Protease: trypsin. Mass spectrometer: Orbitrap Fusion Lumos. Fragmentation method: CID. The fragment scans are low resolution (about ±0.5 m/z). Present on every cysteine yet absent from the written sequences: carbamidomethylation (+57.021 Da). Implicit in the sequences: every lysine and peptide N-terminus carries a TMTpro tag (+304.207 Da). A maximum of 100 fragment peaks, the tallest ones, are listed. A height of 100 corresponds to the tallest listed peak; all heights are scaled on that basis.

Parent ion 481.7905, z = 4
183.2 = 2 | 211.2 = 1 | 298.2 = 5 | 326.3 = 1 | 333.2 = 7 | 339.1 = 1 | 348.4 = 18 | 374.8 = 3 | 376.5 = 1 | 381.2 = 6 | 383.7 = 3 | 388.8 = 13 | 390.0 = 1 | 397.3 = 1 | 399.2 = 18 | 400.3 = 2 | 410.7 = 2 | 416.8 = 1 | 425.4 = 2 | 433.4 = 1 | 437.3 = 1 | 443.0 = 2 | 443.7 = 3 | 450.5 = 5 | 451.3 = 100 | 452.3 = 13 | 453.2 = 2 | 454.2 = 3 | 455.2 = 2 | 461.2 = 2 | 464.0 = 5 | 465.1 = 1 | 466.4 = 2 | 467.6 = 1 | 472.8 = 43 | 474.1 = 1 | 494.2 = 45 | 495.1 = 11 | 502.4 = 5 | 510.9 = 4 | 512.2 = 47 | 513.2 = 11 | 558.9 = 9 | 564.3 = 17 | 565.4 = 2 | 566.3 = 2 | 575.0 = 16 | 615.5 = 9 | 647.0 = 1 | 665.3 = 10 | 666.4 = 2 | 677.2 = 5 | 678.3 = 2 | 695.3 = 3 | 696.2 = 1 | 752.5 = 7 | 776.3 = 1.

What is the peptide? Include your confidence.
AGEDVQVLIPFK [99%]

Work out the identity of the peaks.
y1 451.3, y3 695.3, y6++ 510.9, y7++ 575.0, b4 677.2, b5++ 388.8, b8++ 558.9, b9++ 615.5, b6-H2O++ 443.7, y3++ or a1 348.4, y1 M+1 452.3, b4 M+1 678.3, y3 M+1 696.2

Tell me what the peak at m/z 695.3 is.
You are looking at y3 at m/z 695.3, which corresponds to the last 3 residues (PFK), charge 1+.

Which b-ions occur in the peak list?
b4, b5, b8 and b9.